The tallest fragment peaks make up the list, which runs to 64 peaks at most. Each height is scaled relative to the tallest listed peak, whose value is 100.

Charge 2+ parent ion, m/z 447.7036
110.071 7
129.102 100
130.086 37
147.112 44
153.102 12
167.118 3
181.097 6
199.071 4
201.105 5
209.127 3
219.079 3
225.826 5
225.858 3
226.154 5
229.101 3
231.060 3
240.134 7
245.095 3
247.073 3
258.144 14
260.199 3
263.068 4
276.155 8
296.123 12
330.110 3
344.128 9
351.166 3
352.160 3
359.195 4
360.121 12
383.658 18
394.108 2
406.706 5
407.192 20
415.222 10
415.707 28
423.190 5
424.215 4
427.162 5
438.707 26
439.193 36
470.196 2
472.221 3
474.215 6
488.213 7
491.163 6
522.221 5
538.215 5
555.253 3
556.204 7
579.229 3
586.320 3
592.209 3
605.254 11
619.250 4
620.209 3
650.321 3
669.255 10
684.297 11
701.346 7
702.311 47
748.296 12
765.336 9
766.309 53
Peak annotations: y1-H2O (129.102), y1-NH3 (130.086), y1 (147.112), b2-NH3 (209.127), int. DM-CO (219.079), b2 (226.154), int. PM(ox) (245.095), int. DM (247.073), y2-H2O (258.144), int. M(ox)D (263.068), y2 (276.155), int. PM(ox)D (360.121), y6^2 (383.658), int. M(ox)DM (394.108), y3 (407.192), parent-CH4SO^2 (415.707), b4-CH4SO (424.215), parent-NH3^2 (439.193), b4 (488.213), int. PM(ox)DM (491.163), y4 (522.221), b5-CH4SO (555.253), y5-CH4SO (605.254), b5 (619.250), y5 (669.255), b6-CH4SO (684.297), y6-CH4SO (702.311), b6 (748.296), y6 (766.309)
Putative peptide: KPM(ox)DMEK - leaning or KPMDM(ox)EK - doubtful
Protein: Protein polybromo-1 (PBRM1, Q86U86); Neutral mass: 893.393 Da

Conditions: Sample: Homo sapiens. Conditions of this sample: strain: Expi293F; material: purified recombinant PBAF complex bound to acetylated nucleosome; treatment: DSS cross-linking with ADP-BeF3. Enzyme used for proteolysis: trypsin. Fragmentation: HCD; instrument: Q Exactive.